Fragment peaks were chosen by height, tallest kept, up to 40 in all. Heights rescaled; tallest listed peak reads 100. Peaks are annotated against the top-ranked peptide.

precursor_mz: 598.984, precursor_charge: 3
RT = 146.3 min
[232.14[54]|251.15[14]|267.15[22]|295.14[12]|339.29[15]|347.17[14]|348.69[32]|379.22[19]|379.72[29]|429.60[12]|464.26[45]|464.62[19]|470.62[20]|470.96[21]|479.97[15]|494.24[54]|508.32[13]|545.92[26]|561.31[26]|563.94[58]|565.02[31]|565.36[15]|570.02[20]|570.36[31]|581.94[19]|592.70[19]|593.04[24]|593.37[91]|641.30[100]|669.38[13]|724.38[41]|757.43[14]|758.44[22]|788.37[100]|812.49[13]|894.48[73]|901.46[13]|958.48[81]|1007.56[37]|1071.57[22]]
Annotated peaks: y2 232.14; b2 251.15; int(FF-CO) 267.15; int(FF) 295.14; y3 347.17; b4 464.26; y4 494.24; b5 561.31; y5 641.30; b6 724.38; y6 788.37; b8 894.48; y7 901.46; y8 958.48; b9 1007.56; y9 1071.57
Peptide call: LHVNPYIGLFFFDGR [very high, 99%]
Modifications: none; Formula: C88H123N21O20; Monoisotopic mass: 1793.9253 Da; Cleavages seen: 11 of 14; Protein: Activating signal cointegrator 1 complex subunit 3 (ASCC3, Q8N3C0); Position in protein: 661-675; Observed mass: 1793.930 Da

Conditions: Species: Homo sapiens. Sample conditions: run type: fraction series; material: cell lysate tryptic digest; method: 2D SCX-RP UHPLC-MS/MS, long gradients; fraction: SCX 500 mM salt step. Acquired with HCD fragmentation.